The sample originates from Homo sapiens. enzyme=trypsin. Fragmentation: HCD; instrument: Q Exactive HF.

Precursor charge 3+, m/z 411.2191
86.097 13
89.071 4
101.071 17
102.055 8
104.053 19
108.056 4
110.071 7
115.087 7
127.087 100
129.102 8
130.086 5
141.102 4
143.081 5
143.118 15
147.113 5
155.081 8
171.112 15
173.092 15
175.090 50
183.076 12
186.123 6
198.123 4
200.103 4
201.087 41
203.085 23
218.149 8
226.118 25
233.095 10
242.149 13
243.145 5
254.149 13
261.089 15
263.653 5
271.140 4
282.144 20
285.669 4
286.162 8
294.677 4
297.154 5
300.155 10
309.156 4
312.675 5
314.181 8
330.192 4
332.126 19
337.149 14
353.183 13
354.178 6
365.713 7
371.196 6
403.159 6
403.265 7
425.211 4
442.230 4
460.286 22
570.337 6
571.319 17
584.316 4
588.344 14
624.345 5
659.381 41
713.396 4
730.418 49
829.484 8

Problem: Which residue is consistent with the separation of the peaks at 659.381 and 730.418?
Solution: The interval measures 71.037 and matches alanine (A), residue mass 71.037.

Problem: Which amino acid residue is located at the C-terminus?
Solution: Lysine, symbol K.

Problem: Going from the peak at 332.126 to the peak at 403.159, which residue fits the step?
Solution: With a residue mass of 71.037, alanine (A) matches the gap of 71.033.

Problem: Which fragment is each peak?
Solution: y1 at 147.113, y2 at 218.149, y3 at 403.265, y4 at 460.286, y5 at 588.344, y5^2+ at 294.677, y6 at 659.381, y6^2+ at 330.192, y7 at 730.418, y7^2+ at 365.713, y8 at 829.484, b2 at 203.085, b3 at 332.126, b4 at 403.159, y1-H2O at 129.102, y1-NH3 at 130.086, y5-NH3 at 571.319, y5-NH3^2+ at 286.162, y7-NH3 at 713.396, a2 at 175.090, AVA internal at 242.149, AAQ internal at 271.140, EAV-H2O internal at 282.144, EAV internal at 300.155, GK(cam)A internal at 314.181, imm. Q at 101.071, imm. E at 102.055, imm. M at 104.053

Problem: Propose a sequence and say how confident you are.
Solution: AMEAVAAQGK(cam)AK (0.90)

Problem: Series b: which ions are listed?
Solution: b2, b3 and b4.

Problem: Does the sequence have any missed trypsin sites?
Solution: Zero.